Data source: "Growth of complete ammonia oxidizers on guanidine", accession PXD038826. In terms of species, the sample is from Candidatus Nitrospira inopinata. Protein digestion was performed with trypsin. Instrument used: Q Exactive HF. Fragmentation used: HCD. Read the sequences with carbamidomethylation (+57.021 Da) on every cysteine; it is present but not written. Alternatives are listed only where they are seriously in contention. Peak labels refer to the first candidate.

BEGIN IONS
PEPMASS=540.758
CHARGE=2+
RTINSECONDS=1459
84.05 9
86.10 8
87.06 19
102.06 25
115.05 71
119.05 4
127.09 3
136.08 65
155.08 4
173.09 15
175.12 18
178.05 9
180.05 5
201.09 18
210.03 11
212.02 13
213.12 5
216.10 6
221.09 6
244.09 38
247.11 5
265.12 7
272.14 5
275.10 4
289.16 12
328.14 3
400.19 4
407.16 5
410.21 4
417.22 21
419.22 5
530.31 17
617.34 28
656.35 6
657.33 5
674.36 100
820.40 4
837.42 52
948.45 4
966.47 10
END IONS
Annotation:
m/z 175.12: y1
m/z 289.16: y2
m/z 417.22: y3
m/z 530.31: y4
m/z 617.34: y5
m/z 674.36: y6
m/z 837.42: y7
m/z 419.22: y7++
m/z 966.47: y8
m/z 115.05: b1
m/z 244.09: b2
m/z 407.16: b3
m/z 272.14: y2-NH3
m/z 400.19: y3-NH3
m/z 656.35: y6-H2O
m/z 657.33: y6-NH3
m/z 820.40: y7-NH3
m/z 410.21: y7-H2O++
m/z 948.45: y8-H2O
m/z 87.06: a1
m/z 216.10: a2
m/z 221.09: internal-YG
m/z 84.05: imm(E-H2O)
m/z 86.10: imm(L/I)
m/z 102.06: imm(E)
m/z 136.08: imm(Y)
Rank 1: (+43.01)-AEYGSLQNR, 0.85; or anything else, 0.15
Modified residues: carbamylation on the N-terminus
Elemental formula: C44H69N15O17
Calculated monoisotopic mass: 1079.4996 Da
Matched intensity: 84%
Bonds covered: 8 of 8
Neutral mass: 1079.501 Da